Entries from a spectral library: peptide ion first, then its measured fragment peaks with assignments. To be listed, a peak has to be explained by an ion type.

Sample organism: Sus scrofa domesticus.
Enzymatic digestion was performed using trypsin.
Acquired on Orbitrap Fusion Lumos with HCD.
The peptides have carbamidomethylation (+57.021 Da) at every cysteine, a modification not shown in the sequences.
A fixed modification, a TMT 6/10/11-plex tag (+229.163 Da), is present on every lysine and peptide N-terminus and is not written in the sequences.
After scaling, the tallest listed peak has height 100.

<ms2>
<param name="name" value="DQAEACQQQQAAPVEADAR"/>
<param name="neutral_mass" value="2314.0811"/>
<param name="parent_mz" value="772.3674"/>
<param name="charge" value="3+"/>
<peakList>
  <p mz="133.0429" intensity="10" ann="immonium C(cam)"/>
  <p mz="158.0923" intensity="6" ann="y1-17"/>
  <p mz="169.1334" intensity="16" ann="int(PV-28)"/>
  <p mz="175.1188" intensity="18" ann="y1"/>
  <p mz="197.1283" intensity="9" ann="int(PV)"/>
  <p mz="200.1027" intensity="5" ann="int(QA)"/>
  <p mz="229.1294" intensity="7" ann="y2-17"/>
  <p mz="230.1700" intensity="13" ann="intact tag"/>
  <p mz="232.0748" intensity="5" ann="int(AC)"/>
  <p mz="246.1559" intensity="89" ann="y2"/>
  <p mz="257.1242" intensity="12" ann="int(QQ)"/>
  <p mz="289.0964" intensity="11" ann="int(CQ)"/>
  <p mz="326.1709" intensity="12" ann="int(PVE)"/>
  <p mz="344.1564" intensity="3" ann="y3-17"/>
  <p mz="345.1972" intensity="18" ann="b1"/>
  <p mz="361.1830" intensity="5" ann="y3"/>
  <p mz="397.2082" intensity="8" ann="int(APVE)"/>
  <p mz="417.1552" intensity="3" ann="int(CQQ)"/>
  <p mz="432.2203" intensity="11" ann="y4"/>
  <p mz="445.2610" intensity="8" ann="a2"/>
  <p mz="473.2557" intensity="30" ann="b2"/>
  <p mz="512.2352" intensity="8" ann="int(PVEAD)"/>
  <p mz="516.2980" intensity="13" ann="a3"/>
  <p mz="544.2928" intensity="40" ann="b3"/>
  <p mz="561.2626" intensity="9" ann="y5"/>
  <p mz="645.3405" intensity="20" ann="a4"/>
  <p mz="660.3307" intensity="6" ann="y6"/>
  <p mz="673.3351" intensity="100" ann="b4"/>
  <p mz="716.3776" intensity="11" ann="a5"/>
  <p mz="726.3619" intensity="4" ann="b5-18"/>
  <p mz="740.3575" intensity="5" ann="y7-17"/>
  <p mz="744.3721" intensity="64" ann="b5"/>
  <p mz="757.3834" intensity="49" ann="y7"/>
  <p mz="828.4202" intensity="27" ann="y8"/>
  <p mz="876.4078" intensity="21" ann="a6"/>
  <p mz="899.4572" intensity="28" ann="y9"/>
  <p mz="904.4022" intensity="28" ann="b6"/>
  <p mz="1004.4652" intensity="6" ann="a7"/>
  <p mz="1010.4916" intensity="6" ann="y10-17"/>
  <p mz="1027.5154" intensity="11" ann="y10"/>
  <p mz="1032.4606" intensity="16" ann="b7"/>
  <p mz="1138.5493" intensity="5" ann="y11-17"/>
  <p mz="1155.5735" intensity="5" ann="y11"/>
  <p mz="1160.5195" intensity="7" ann="b8"/>
</peakList>
</ms2>
Match probability: 0.99

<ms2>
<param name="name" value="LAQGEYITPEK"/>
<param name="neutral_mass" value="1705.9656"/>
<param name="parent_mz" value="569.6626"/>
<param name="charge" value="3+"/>
<peakList>
  <p mz="136.0754" intensity="36" ann="immonium Y"/>
  <p mz="187.0710" intensity="4" ann="int(GE)"/>
  <p mz="199.1073" intensity="5" ann="int(TP)"/>
  <p mz="215.1387" intensity="6" ann="int(IT)"/>
  <p mz="227.1022" intensity="3" ann="int(PE)"/>
  <p mz="230.1697" intensity="53" ann="intact tag"/>
  <p mz="301.6889" intensity="19" ann="y3^2"/>
  <p mz="315.2589" intensity="8" ann="a1"/>
  <p mz="343.2540" intensity="18" ann="b1"/>
  <p mz="376.2755" intensity="65" ann="y1"/>
  <p mz="386.2959" intensity="3" ann="a2"/>
  <p mz="414.2912" intensity="23" ann="b2"/>
  <p mz="487.3075" intensity="12" ann="y2-18"/>
  <p mz="505.3181" intensity="35" ann="y2"/>
  <p mz="514.3553" intensity="3" ann="a3"/>
  <p mz="542.3497" intensity="22" ann="b3"/>
  <p mz="599.3712" intensity="27" ann="b4"/>
  <p mz="602.3707" intensity="67" ann="y3"/>
  <p mz="700.4184" intensity="31" ann="a5"/>
  <p mz="703.4180" intensity="18" ann="y4"/>
  <p mz="728.4133" intensity="100" ann="b5"/>
  <p mz="863.4813" intensity="21" ann="a6"/>
  <p mz="891.4764" intensity="39" ann="b6"/>
  <p mz="1004.5585" intensity="3" ann="b7"/>
</peakList>
</ms2>
Match probability: 0.99

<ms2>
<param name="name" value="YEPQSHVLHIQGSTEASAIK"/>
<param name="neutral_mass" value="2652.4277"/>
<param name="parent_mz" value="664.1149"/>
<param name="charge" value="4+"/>
<peakList>
  <p mz="110.0712" intensity="25" ann="immonium H"/>
  <p mz="223.1550" intensity="11" ann="int(LH-28)"/>
  <p mz="230.1698" intensity="37" ann="intact tag"/>
  <p mz="231.0972" intensity="4" ann="int(TE)"/>
  <p mz="251.1499" intensity="12" ann="int(LH)"/>
  <p mz="350.2185" intensity="6" ann="int(HVL)"/>
  <p mz="364.2341" intensity="4" ann="int(LHI)"/>
  <p mz="376.2758" intensity="100" ann="y1"/>
  <p mz="393.2335" intensity="8" ann="b1"/>
  <p mz="440.9015" intensity="7" ann="b9^3"/>
  <p mz="477.2377" intensity="17" ann="b6-18^2"/>
  <p mz="486.2429" intensity="61" ann="b6^2"/>
  <p mz="489.3600" intensity="66" ann="y2"/>
  <p mz="494.2813" intensity="5" ann="a2"/>
  <p mz="521.2814" intensity="10" ann="b11^3"/>
  <p mz="522.2766" intensity="39" ann="b2"/>
  <p mz="535.7771" intensity="58" ann="b7^2"/>
  <p mz="540.2894" intensity="8" ann="b12^3"/>
  <p mz="560.3970" intensity="31" ann="y3"/>
  <p mz="592.3190" intensity="56" ann="b8^2"/>
  <p mz="629.4186" intensity="3" ann="y4-18"/>
  <p mz="636.3542" intensity="4" ann="y16^3"/>
  <p mz="647.4290" intensity="38" ann="y4"/>
  <p mz="660.8484" intensity="61" ann="b9^2"/>
  <p mz="717.3907" intensity="19" ann="b10^2"/>
  <p mz="718.4659" intensity="16" ann="y5"/>
  <p mz="719.3915" intensity="4" ann="a4"/>
  <p mz="747.3876" intensity="16" ann="b4"/>
  <p mz="781.4196" intensity="11" ann="b11^2"/>
  <p mz="806.4241" intensity="4" ann="a5"/>
  <p mz="809.9304" intensity="8" ann="b12^2"/>
  <p mz="816.4089" intensity="9" ann="b5-18"/>
  <p mz="834.4193" intensity="26" ann="b5"/>
  <p mz="844.4410" intensity="7" ann="b13-18^2"/>
  <p mz="847.5082" intensity="4" ann="y6"/>
  <p mz="894.9650" intensity="4" ann="b14-18^2"/>
  <p mz="943.4832" intensity="6" ann="a6"/>
  <p mz="971.4776" intensity="24" ann="b6"/>
  <p mz="1042.5514" intensity="4" ann="a7"/>
  <p mz="1070.5463" intensity="19" ann="b7"/>
  <p mz="1183.6301" intensity="21" ann="b8"/>
</peakList>
</ms2>
Match probability: 0.99